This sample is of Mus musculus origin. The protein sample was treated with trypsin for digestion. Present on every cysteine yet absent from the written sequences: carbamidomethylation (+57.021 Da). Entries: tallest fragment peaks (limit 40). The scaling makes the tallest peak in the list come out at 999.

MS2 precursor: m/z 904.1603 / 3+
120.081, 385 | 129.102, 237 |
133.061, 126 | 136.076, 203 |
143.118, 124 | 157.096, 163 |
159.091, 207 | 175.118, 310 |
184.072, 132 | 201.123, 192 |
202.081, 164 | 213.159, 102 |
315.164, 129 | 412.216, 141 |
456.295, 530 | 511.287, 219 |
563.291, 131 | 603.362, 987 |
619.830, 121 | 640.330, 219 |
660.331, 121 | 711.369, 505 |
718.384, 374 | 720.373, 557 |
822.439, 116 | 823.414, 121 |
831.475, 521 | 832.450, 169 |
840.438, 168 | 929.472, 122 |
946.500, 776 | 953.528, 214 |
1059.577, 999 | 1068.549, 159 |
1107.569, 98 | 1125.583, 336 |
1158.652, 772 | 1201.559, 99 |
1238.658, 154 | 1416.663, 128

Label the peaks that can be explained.
120.08	imm. F
157.10	a2+
175.12	y1+
184.07	internal NS-H2O
201.12	internal SL
202.08	internal NS
213.16	internal LV
315.16	internal LNS
412.22	b4+
456.30	y4+
511.29	b5+
603.36	y5+
640.33	b6+
718.38	y6+
822.44	b8-H2O+
823.41	b8-NH3+
831.48	y7+
840.44	b8+
929.47	y8-NH3+
946.50	y8+
953.53	b9+
1059.58	y9+
1068.55	b10+
1107.57	b11-H2O+
1125.58	b11+
1158.65	y10+
1238.66	b12+

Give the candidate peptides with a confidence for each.
SPINVESLLDGLNSLVLDLDFPALR
Conf.: 0.98

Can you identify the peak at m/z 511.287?
The peak at m/z 511.287 comes from b5+, that is, the first 5 residues (SPINV), charge 1+.